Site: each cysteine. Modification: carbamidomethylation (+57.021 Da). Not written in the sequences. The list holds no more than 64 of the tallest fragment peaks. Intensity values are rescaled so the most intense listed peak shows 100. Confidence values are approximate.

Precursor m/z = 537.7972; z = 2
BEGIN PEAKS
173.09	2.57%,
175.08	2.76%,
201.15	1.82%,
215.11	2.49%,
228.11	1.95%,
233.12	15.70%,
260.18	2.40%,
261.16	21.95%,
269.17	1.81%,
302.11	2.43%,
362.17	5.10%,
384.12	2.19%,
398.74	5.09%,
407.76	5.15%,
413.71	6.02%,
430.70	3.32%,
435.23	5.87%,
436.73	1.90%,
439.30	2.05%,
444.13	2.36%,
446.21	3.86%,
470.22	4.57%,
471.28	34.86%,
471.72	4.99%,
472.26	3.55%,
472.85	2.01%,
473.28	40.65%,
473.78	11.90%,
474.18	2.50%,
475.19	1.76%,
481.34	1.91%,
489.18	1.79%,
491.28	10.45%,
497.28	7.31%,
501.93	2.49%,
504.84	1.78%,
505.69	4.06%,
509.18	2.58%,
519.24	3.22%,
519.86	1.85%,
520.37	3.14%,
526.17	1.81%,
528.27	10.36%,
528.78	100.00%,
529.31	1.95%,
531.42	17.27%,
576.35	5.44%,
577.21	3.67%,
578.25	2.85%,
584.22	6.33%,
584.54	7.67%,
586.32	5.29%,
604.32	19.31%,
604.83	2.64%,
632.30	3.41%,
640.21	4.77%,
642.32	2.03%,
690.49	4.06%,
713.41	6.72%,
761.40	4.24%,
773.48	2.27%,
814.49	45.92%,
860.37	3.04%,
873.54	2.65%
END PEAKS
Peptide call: IFTELPQAR
Match confidence: very strong, 99%
Close rivals: nothing close
Mods: none
Theoretical neutral mass: 1073.5869 Da
Share of listed intensity explained: 63%
From protein: Tyrosine--tRNA ligase (AB1Y20_001405, A0AB34K7N4)
Location: 333-341
Taxon: Prymnesium parvum
Neutral mass: 1073.580 Da
Assignments:
BEGIN PEAKS
173.09	2.57% = unassigned,
175.08	2.76% = y1,
201.15	1.82% = unassigned,
215.11	2.49% = unassigned,
228.11	1.95% = unassigned,
233.12	15.70% = a2,
260.18	2.40% = unassigned,
261.16	21.95% = b2,
269.17	1.81% = unassigned,
302.11	2.43% = unassigned,
362.17	5.10% = b3,
384.12	2.19% = unassigned,
398.74	5.09% = unassigned,
407.76	5.15% = y7++,
413.71	6.02% = unassigned,
430.70	3.32% = unassigned,
435.23	5.87% = unassigned,
436.73	1.90% = unassigned,
439.30	2.05% = unassigned,
444.13	2.36% = unassigned,
446.21	3.86% = unassigned,
470.22	4.57% = unassigned,
471.28	34.86% = y4,
471.72	4.99% = unassigned,
472.26	3.55% = unassigned,
472.85	2.01% = unassigned,
473.28	40.65% = b4-H2O,
473.78	11.90% = unassigned,
474.18	2.50% = unassigned,
475.19	1.76% = unassigned,
481.34	1.91% = unassigned,
489.18	1.79% = unassigned,
491.28	10.45% = b4,
497.28	7.31% = unassigned,
501.93	2.49% = unassigned,
504.84	1.78% = unassigned,
505.69	4.06% = unassigned,
509.18	2.58% = unassigned,
519.24	3.22% = unassigned,
519.86	1.85% = unassigned,
520.37	3.14% = unassigned,
526.17	1.81% = unassigned,
528.27	10.36% = unassigned,
528.78	100.00% = precursor-H2O++,
529.31	1.95% = unassigned,
531.42	17.27% = unassigned,
576.35	5.44% = a5,
577.21	3.67% = unassigned,
578.25	2.85% = unassigned,
584.22	6.33% = unassigned,
584.54	7.67% = unassigned,
586.32	5.29% = b5-H2O,
604.32	19.31% = b5,
604.83	2.64% = unassigned,
632.30	3.41% = unassigned,
640.21	4.77% = unassigned,
642.32	2.03% = unassigned,
690.49	4.06% = unassigned,
713.41	6.72% = y6,
761.40	4.24% = unassigned,
773.48	2.27% = unassigned,
814.49	45.92% = y7,
860.37	3.04% = unassigned,
873.54	2.65% = unassigned
END PEAKS

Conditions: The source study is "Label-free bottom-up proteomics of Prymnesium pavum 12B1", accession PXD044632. The sample was obtained from Prymnesium parvum. Lyophilized cells lysed in urea/SDS buffer, sonicated, reduced (DTT), alkylated (IAA), trypsin digested; nanoLC C18 (150 mm) 183-min gradient, Orbitrap Fusion positive mode, data-dependent HCD with ion-trap MS2. Sample details: strain: 12B1; material: lyophilized cell pellet; extract: tryptic peptides (urea/SDS lysate). Protease used: trypsin. Instrument used: Orbitrap Fusion. Fragmentation used: CID. Fragment m/z values are accurate only to about 0.5.